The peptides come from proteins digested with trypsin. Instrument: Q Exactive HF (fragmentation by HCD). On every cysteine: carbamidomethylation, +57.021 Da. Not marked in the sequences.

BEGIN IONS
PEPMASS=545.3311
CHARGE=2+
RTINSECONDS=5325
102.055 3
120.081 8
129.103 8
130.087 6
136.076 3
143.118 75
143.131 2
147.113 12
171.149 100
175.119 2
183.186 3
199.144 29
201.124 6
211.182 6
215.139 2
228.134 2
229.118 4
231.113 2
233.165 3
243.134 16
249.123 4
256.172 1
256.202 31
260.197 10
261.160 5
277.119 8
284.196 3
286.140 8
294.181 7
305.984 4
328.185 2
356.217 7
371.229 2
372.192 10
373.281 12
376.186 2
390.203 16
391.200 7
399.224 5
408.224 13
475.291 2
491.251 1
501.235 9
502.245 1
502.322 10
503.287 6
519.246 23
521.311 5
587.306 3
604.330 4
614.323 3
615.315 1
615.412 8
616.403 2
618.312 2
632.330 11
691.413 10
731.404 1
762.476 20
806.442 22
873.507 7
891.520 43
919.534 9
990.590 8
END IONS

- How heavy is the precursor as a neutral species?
  It is 1088.648 Da, since (m/z − 1.00728) × 2 gives that value.

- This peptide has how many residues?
  It contains 9 residues.

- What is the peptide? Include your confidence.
  VVEFLEIIK (near certain)

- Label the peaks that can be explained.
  {"102.06": "imm(E)", "120.08": "imm(F)", "129.10": "y1-H2O", "130.09": "y1-NH3", "147.11": "y1", "171.15": "a2", "199.14": "b2", "201.12": "VE-CO internal", "215.14": "LE-CO internal", "229.12": "VE internal", "233.17": "FL-CO internal", "243.13": "LE internal", "249.12": "EF-CO internal", "260.20": "y2", "261.16": "FL internal", "277.12": "EF internal", "328.19": "b3", "356.22": "LEI internal", "372.19": "EFL-H2O internal", "373.28": "y3", "376.19": "VEF internal", "390.20": "EFL internal", "502.32": "y4", "503.29": "FLEI internal", "519.25": "EFLE internal", "615.41": "y5", "762.48": "y6", "873.51": "y7-H2O", "891.52": "y7", "990.59": "y8"}